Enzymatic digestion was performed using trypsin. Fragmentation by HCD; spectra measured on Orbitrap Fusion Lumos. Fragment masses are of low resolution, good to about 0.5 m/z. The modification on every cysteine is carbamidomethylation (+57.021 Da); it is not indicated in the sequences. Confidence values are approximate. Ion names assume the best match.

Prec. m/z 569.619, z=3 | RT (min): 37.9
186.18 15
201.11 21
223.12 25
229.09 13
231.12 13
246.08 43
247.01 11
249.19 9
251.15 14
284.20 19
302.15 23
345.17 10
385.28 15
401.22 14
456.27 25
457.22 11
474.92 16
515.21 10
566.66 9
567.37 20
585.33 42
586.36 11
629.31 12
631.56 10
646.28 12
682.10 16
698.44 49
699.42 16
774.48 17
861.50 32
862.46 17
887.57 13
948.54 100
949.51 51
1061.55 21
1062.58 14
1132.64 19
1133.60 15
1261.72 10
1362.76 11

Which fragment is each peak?
y2 +HK 284.20
y3 +T 385.28
y4 +A 456.27
y5 +E 585.33
y6 +I 698.44
y7 +Y 861.50
y8 +S 948.54
y8++ 474.92
y9 +I 1061.55
y10 +A 1132.64
y10++ 566.66
y11 +E 1261.72
y11++ 631.56
y12 +T 1362.76
y12++ 682.10
b2 +MN 246.08
b3 +V 345.17
b6 +TEA 646.28
b2-NH3 229.09
b6-NH3 629.31
y4 iso1 457.22
y5 iso1 586.36
y6 iso1 699.42
y7 iso1 862.46
y8 iso1 949.51
y9 iso1 1062.58
y10 iso1 1133.60

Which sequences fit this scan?
MNVTEAISYIEATHK
Match confidence: high

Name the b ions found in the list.
b2, b3 and b6.

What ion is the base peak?
At m/z 948.54: y8, corresponding to the last 8 residues (SYIEATHK), charge 1+.